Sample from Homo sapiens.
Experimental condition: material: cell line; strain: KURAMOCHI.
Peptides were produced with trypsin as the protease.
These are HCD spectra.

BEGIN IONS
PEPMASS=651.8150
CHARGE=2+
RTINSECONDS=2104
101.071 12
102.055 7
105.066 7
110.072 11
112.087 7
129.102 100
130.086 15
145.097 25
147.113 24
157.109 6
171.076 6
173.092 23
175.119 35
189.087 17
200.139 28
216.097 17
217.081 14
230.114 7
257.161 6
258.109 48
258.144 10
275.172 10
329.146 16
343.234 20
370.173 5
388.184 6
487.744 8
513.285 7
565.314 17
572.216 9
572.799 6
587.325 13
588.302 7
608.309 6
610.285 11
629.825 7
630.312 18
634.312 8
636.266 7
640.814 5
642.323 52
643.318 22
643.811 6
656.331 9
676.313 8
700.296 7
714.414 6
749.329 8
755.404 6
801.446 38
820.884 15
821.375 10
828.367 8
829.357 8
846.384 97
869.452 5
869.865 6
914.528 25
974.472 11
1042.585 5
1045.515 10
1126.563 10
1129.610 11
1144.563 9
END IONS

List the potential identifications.
[Carbamyl]-DVAKPSEEEQK
Confidence: 0.99

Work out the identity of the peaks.
147.113 y1, 275.172 y2, 749.329 y6, 846.384 y7, 974.472 y8, 487.744 y8^2+, 1045.515 y9, 572.799 y10^2+, 258.109 b2, 329.146 b3, 129.102 y1-H2O, 130.086 y1-NH3, 257.161 y2-H2O, 258.144 y2-NH3, 828.367 y7-H2O, 829.357 y7-NH3, 230.114 a2, 572.216 int(PSEEE), 101.071 Q immonium, 102.055 E immonium

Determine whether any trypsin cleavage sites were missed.
None were missed.

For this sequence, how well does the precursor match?
Expected m/z 651.8122; deviation +4.2 ppm.

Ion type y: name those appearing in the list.
y1, y2, y6, y7, y8, y9 and y10.

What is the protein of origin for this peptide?
Pre-mRNA-processing factor 17 (CDC40, O60508), residues 204 to 214.